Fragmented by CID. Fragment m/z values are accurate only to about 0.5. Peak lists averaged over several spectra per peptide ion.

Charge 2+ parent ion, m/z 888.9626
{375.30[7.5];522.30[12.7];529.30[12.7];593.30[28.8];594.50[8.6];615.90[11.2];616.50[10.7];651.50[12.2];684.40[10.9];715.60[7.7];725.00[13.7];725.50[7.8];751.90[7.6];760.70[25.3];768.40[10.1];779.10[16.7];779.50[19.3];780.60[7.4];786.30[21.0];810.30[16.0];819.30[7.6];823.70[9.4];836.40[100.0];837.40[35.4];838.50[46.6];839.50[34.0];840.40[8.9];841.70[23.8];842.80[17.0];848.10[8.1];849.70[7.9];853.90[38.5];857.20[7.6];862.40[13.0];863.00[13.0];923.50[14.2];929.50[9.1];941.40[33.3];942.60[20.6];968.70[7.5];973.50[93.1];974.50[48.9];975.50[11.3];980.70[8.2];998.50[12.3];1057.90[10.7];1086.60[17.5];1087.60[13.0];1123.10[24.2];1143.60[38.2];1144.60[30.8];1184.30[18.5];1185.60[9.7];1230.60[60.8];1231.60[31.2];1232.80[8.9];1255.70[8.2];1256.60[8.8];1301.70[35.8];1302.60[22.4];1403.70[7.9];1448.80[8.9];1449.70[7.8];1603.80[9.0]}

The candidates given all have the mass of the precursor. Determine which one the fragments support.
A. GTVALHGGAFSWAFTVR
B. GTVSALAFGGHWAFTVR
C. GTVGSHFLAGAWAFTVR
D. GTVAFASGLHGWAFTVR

D, sequence GTVAFASGLHGWAFTVR. Totals of matched b and y ions: 12 for A, 12 for B, 10 for C and 21 for D.

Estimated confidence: 99%
Assignments: 375.30 y_3, 522.30 y_4, 593.30 y_5, 779.50 y_6, 836.40 y_7, 973.50 y_8, 1086.60 y_9, 1143.60 y_10, 1230.60 y_11, 615.90 y_11++, 1301.70 y_12, 651.50 y_12++, 1448.80 y_13, 725.00 y_13++, 941.40 b_10, 998.50 b_11, 1255.70 b_13, 819.30 y_7-NH3, 529.30 b_6-H2O, 786.30 b_9-H2O, 923.50 b_10-H2O, 780.60 y_6 iso1, 837.40 y_7 iso1, 942.60 b_10 iso1, 974.50 y_8 iso1, 1087.60 y_9 iso1, 1144.60 y_10 iso1, 1231.60 y_11 iso1, 1302.60 y_12 iso1, 1449.70 y_13 iso1